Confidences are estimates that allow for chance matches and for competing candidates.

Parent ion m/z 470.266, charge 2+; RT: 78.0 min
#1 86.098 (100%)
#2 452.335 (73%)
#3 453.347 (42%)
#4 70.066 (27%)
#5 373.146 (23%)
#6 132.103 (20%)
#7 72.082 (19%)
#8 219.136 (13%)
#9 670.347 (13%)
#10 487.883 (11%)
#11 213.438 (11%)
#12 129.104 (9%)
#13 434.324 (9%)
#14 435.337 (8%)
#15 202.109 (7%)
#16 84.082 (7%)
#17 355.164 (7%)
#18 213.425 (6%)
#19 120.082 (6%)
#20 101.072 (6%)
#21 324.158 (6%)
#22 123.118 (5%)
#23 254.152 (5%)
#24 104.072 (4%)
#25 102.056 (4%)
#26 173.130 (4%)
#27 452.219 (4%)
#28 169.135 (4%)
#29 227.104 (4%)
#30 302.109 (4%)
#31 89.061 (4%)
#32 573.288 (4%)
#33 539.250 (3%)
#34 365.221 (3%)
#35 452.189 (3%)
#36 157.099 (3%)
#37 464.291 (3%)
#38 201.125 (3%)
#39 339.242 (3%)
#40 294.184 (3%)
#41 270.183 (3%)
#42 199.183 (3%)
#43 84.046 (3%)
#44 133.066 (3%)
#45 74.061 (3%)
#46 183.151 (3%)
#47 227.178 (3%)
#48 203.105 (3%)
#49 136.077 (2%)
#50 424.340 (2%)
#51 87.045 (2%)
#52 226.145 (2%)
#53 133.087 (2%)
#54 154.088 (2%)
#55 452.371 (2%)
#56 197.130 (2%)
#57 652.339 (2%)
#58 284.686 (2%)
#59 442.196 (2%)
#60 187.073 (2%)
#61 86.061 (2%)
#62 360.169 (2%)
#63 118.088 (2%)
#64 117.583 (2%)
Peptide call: VGIPPEQSL, probability 99%
Mods: none
Formula: C42H70N10O14
Theoretical neutral mass: 938.5073 Da
Intensity explained: 47%
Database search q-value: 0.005
Precursor neutral mass: 938.517 Da
Residues whose order the peaks leave open: V1-G2, E6-Q7
Assignments: {"132.103": "y1", "219.136": "y2", "573.288": "y5", "670.347": "y6", "157.099": "b2", "270.183": "b3", "464.291": "b5", "201.125": "y2-H2O", "652.339": "y6-H2O", "129.104": "a2", "324.158": "internal-PPE", "355.164": "internal-PEQ", "365.221": "internal-GIPP", "442.196": "internal-PEQS", "452.219": "internal-PPEQ", "539.250": "internal-PPEQS", "70.066": "P immonium", "72.082": "V immonium", "84.046": "E-H2O immonium", "86.098": "L/I immonium", "101.072": "Q immonium", "102.056": "E immonium"}

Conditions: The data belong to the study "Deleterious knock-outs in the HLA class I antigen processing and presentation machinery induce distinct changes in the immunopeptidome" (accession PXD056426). Organism(s): Homo sapiens. Which protease was used? None; the peptides were measured undigested. Spectra from Q Exactive HF, fragmentation method HCD.